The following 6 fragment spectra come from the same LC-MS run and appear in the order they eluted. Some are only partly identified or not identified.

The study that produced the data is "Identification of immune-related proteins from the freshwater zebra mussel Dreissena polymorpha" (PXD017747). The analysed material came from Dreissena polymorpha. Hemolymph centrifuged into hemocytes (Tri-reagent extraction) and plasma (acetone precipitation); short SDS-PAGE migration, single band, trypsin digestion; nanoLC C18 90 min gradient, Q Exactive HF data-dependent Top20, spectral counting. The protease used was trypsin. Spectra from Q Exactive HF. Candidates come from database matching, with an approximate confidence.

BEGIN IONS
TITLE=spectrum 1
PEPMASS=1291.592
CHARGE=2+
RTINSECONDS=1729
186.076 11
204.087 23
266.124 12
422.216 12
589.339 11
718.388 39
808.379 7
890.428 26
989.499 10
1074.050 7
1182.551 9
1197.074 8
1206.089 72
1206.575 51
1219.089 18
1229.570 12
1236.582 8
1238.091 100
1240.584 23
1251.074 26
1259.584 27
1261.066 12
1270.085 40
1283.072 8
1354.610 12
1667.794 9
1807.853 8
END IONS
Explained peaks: 589.339 -> y5, 718.388 -> y6, 890.428 -> y8, 989.499 -> y9, 266.124 -> b2, 422.216 -> b4
Best hit: HQGVMVGM[+15.9949]GLKDC[+57.0215]YVGDEAQSKR via the M+1 peak (confidence 0.45); HQGVM[+15.9949]VGMGLKDC[+57.0215]YVGDEAQSKR via the M+1 peak (confidence 0.40)
Organism: Dreissena polymorpha
Observed mass: 2581.169 Da (M+1 peak)

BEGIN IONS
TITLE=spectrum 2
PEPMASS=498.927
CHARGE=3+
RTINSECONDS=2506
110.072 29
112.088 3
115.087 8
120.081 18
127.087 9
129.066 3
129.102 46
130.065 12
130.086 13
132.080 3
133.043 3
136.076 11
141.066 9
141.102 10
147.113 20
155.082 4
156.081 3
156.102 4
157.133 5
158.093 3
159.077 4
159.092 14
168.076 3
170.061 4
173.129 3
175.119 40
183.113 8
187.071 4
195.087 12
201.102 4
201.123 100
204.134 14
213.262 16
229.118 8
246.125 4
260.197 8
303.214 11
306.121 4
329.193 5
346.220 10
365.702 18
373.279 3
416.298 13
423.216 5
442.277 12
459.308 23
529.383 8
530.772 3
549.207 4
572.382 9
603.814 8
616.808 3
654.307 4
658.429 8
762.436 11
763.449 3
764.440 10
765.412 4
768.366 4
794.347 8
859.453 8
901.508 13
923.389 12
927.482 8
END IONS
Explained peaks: 175.119 -> y1, 346.220 -> y2, 459.308 -> y3, 572.382 -> y4, 229.118 -> b2, 794.347 -> b8, 923.389 -> b9, 158.093 -> y1-NH3, 329.193 -> y2-NH3, 442.277 -> y3-NH3, 927.482 -> y8-NH3, 201.123 -> a2, 110.072 -> imm. H, 112.088 -> imm. R-NH3
Best hit: DLQGHGADELIK[+43.0058]R (confidence 0.90)
Modified residues: carbamylation on K12
Molecular formula: C62H103N21O22
Matched intensity: 39%
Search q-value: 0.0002
Organism: Dreissena polymorpha
Observed mass: 1493.759 Da

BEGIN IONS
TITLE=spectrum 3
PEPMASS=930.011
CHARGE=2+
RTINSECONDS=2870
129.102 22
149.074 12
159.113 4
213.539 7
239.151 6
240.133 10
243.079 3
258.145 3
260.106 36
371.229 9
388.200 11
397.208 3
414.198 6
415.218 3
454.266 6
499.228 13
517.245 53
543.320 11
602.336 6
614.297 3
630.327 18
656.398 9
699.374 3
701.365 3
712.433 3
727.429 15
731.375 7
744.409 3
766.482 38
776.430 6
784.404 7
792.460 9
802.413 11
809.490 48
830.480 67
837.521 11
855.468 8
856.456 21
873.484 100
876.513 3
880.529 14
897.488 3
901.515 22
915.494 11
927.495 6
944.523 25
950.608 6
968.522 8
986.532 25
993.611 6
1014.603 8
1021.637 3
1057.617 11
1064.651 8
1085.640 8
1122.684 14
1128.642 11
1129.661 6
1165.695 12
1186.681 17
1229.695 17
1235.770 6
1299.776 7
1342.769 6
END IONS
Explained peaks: 776.430 -> y6, 873.484 -> y7, 944.523 -> y8, 1057.617 -> y9, 1128.642 -> y10, 1229.695 -> y11, 1342.769 -> y12, 260.106 -> b2, 388.200 -> b3, 517.245 -> b4, 630.327 -> b5, 731.375 -> b6, 802.413 -> b7, 915.494 -> b8, 986.532 -> b9, 129.102 -> y1-H2O, 712.433 -> y6-CH4SO, 809.490 -> y7-CH4SO, 855.468 -> y7-H2O, 856.456 -> y7-NH3, 880.529 -> y8-CH4SO, 927.495 -> y8-NH3, 993.611 -> y9-CH4SO, 1064.651 -> y10-CH4SO, 1165.695 -> y11-CH4SO, 243.079 -> b2-NH3, 499.228 -> b4-H2O, 784.404 -> b7-H2O, 897.488 -> b8-H2O, 968.522 -> b9-H2O, 602.336 -> a5, 240.133 -> internal-KE-H2O, 258.145 -> internal-KE, 371.229 -> internal-KEI, 415.218 -> internal-EITA, 614.297 -> internal-PPTM[+15.9949]K[+43.0058]
Best hit: MQKEITALAPPTM[+15.9949]K[+43.0058]IK (confidence 0.85)
Modified residues: oxidation on M13 and carbamylation on K14
Molecular formula: C81H143N21O24S2
Matched intensity: 65%
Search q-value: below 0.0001
Observed mass: 1858.007 Da

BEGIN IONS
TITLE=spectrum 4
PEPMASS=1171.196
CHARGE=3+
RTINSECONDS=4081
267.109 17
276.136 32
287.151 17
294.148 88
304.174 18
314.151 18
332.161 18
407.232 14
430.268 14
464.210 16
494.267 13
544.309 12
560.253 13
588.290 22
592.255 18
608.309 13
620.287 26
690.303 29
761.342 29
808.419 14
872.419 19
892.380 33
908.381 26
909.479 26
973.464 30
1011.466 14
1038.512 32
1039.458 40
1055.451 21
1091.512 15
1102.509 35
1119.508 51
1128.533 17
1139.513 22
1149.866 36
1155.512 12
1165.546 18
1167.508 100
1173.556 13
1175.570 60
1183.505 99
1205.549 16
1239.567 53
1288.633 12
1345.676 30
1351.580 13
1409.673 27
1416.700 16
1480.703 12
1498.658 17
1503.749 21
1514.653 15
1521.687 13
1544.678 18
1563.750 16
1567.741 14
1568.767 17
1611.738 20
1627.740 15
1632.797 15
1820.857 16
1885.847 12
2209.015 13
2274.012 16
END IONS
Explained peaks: 294.148 -> y2, 407.232 -> y3, 494.267 -> y4, 608.309 -> y5, 872.419 -> y7, 973.464 -> y8, 1102.509 -> y9, 1239.567 -> y10, 620.287 -> y10++, 1409.673 -> y12, 1480.703 -> y13, 1567.741 -> y14, 304.174 -> b2, 464.210 -> b3, 690.303 -> b5, 761.342 -> b6, 892.380 -> b7, 1039.458 -> b8, 1167.508 -> b9, 1351.580 -> b11, 1498.658 -> b12, 1611.738 -> b13, 1205.549 -> b21++, 276.136 -> y2-H2O, 430.268 -> y4-CH4SO, 544.309 -> y5-CH4SO, 808.419 -> y7-CH4SO, 1038.512 -> y9-CH4SO, 1175.570 -> y10-CH4SO, 588.290 -> y10-CH4SO++, 1345.676 -> y12-CH4SO, 1503.749 -> y14-CH4SO, 1632.797 -> y15-CH4SO, 287.151 -> b2-NH3, 2209.015 -> b20-CH4SO, 1544.678 -> b27-NH3++, 1139.513 -> a9, 1149.866 -> prec-CH4SO+++, 267.109 -> internal-HE, 314.151 -> internal-PSF-H2O, 332.161 -> internal-PSF
Best hit: FRC[+57.0215]PEAMFQPSFLGM[+15.9949]ESAGIHETTYNSIM[+15.9949]K (confidence 0.40); FRC[+57.0215]PEAM[+15.9949]FQPSFLGMESAGIHETTYNSIM[+15.9949]K (confidence 0.30)
Observed mass: 3510.566 Da

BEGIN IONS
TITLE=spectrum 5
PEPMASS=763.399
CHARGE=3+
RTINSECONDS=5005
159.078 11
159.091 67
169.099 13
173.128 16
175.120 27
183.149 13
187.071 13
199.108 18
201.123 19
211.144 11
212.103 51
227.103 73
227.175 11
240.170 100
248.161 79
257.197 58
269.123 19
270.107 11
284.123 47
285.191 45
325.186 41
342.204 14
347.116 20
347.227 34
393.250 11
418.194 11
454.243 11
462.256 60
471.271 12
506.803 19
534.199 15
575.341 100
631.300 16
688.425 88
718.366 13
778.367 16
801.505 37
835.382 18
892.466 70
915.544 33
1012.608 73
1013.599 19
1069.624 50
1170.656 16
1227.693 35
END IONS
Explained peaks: 248.161 -> y2, 347.227 -> y3, 462.256 -> y4, 575.341 -> y5, 688.425 -> y6, 801.505 -> y7, 915.544 -> y8, 1012.608 -> y9, 506.803 -> y9++, 1069.624 -> y10, 1170.656 -> y11, 1227.693 -> y12, 285.191 -> b2, 471.271 -> b3, 631.300 -> b4, 778.367 -> b5, 835.382 -> b6, 418.194 -> b6++, 454.243 -> b3-NH3, 257.197 -> a2, 159.078 -> internal-GT, 173.128 -> internal-VT-CO, 187.071 -> internal-EG, 199.108 -> internal-PE-CO, 201.123 -> internal-VT, 212.103 -> internal-PN, 227.103 -> internal-PE, 227.175 -> internal-LL, 269.123 -> internal-GPN, 284.123 -> internal-GPE, 325.186 -> internal-PNL, 342.204 -> internal-LID, 347.116 -> internal-WC[+57.0215], 159.091 -> imm. W
Best hit: K[+43.0058]IWC[+57.0215]FGPEGTGPNLLIDVTK (confidence 0.70); [+43.0058]-KIWC[+57.0215]FGPEGTGPNLLIDVTK (confidence 0.20)
Organism: Dreissena polymorpha
Observed mass: 2287.175 Da

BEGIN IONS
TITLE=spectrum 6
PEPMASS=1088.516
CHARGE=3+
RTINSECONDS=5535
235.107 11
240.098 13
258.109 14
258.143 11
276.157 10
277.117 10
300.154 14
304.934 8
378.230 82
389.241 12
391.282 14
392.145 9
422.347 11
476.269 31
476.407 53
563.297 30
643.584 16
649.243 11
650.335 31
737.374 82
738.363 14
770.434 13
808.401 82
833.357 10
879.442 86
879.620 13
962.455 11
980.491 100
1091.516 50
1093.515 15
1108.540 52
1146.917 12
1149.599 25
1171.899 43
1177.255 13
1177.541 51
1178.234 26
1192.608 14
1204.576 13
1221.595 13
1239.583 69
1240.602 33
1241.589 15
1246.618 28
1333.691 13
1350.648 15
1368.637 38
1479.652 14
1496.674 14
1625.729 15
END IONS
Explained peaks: 276.157 -> y2, 389.241 -> y3, 476.269 -> y4, 563.297 -> y5, 650.335 -> y6, 737.374 -> y7, 808.401 -> y8, 879.442 -> y9, 980.491 -> y10, 1108.540 -> y11, 1239.583 -> y12, 1368.637 -> y13, 1496.674 -> y14, 1625.729 -> y15, 770.434 -> b6, 1093.515 -> b8, 1192.608 -> b9, 258.143 -> y2-H2O, 1091.516 -> y11-NH3, 1221.595 -> y12-H2O, 1479.652 -> y14-NH3, 1246.618 -> b10-NH3, 240.098 -> internal-EQ-H2O, 258.109 -> internal-EQ, 277.117 -> internal-FE, 300.154 -> internal-ALD, 392.145 -> internal-DFE
Best hit: DIKEK[+43.0058]LC[+57.0215]YVALDFEQEMQTAASSSSLEK (confidence 0.55); DIK[+43.0058]EKLC[+57.0215]YVALDFEQEMQTAASSSSLEK (confidence 0.35)
Observed mass: 3262.526 Da